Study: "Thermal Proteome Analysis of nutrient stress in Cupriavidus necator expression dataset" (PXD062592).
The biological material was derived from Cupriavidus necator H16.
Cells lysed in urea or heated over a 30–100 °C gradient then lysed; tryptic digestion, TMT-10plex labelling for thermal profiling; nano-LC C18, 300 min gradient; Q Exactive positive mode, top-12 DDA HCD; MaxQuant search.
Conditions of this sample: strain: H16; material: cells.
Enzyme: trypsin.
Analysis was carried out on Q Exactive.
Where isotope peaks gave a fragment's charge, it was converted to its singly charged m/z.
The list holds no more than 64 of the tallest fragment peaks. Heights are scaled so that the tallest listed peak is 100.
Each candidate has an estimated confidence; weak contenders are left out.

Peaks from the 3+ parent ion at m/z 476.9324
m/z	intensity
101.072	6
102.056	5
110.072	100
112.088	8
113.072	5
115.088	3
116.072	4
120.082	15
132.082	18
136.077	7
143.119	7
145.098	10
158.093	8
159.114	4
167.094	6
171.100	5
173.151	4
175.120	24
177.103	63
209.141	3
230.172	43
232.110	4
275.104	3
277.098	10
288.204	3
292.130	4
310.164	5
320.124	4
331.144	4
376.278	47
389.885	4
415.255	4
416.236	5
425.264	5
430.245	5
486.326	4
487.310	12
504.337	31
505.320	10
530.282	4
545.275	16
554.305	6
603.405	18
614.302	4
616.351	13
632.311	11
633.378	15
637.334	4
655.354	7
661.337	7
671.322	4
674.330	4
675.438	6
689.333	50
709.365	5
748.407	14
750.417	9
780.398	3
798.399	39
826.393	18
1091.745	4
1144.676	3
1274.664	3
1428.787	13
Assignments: [(101.072, "Q immonium"), (102.056, "E immonium"), (110.072, "H immonium"), (230.172, "cleaved tag"), (376.278, "y1"), (416.236, "b2"), (486.326, "y2-18"), (487.310, "y2-17"), (504.337, "y2"), (545.275, "b3"), (603.405, "y3"), (614.302, "b4-18"), (632.311, "b4"), (661.337, "a5"), (671.322, "b5-18"), (689.333, "b5"), (798.399, "a6"), (826.393, "b6"), (1428.787, "p")]
Top hit: [+229.1629]-GEESGHVQK[+229.1629] [firm, 99%]
PTMs: a TMT 6/10/11-plex tag on the N-terminus and a TMT 6/10/11-plex tag on K9 | Theoretical neutral mass: 1427.7774 Da | Precursor mass error: -1.4 ppm | Matched intensity: 55% | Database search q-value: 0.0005 | Observed mass: 1427.775 Da | Stretches of unproven order: G1-E2